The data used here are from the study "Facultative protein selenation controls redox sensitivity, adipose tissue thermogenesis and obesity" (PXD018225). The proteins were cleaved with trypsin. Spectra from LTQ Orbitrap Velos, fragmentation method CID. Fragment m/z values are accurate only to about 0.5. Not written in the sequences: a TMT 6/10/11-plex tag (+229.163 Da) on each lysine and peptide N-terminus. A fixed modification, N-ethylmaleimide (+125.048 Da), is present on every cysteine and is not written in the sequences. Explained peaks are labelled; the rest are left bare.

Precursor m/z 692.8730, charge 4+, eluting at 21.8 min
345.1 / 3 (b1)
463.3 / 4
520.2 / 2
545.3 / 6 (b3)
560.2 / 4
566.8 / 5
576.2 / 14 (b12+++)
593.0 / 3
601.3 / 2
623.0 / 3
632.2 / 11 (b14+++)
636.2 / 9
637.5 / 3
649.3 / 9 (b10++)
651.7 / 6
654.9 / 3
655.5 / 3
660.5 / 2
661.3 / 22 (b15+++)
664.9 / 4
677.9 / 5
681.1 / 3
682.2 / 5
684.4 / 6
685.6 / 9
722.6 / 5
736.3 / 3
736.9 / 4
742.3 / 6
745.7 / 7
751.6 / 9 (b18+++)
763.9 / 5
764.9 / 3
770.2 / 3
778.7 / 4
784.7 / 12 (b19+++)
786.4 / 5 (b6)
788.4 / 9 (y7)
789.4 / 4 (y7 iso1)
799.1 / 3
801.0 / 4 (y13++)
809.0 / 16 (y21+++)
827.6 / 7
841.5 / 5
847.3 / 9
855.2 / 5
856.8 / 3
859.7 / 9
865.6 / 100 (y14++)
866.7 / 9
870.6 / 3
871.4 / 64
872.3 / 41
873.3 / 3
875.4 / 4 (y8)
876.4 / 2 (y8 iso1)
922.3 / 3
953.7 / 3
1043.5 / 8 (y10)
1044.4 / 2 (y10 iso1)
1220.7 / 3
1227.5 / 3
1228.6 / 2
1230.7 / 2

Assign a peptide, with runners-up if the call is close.
#1 DSLPSGPREEAKPASPSSVQDR (99%)

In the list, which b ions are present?
b1, b3, b6, b10, b12, b14, b15, b18 and b19.

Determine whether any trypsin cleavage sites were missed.
Missed sites: 1, after R8.

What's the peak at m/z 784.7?
The ion b19+++ accounts for m/z 784.7: the first 19 residues (DSLPSGPREEAKPASPSSV), charge 3+.

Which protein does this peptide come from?
Transport and Golgi organization protein 1 homolog (Mia3, Q8BI84), residues 1901 to 1922.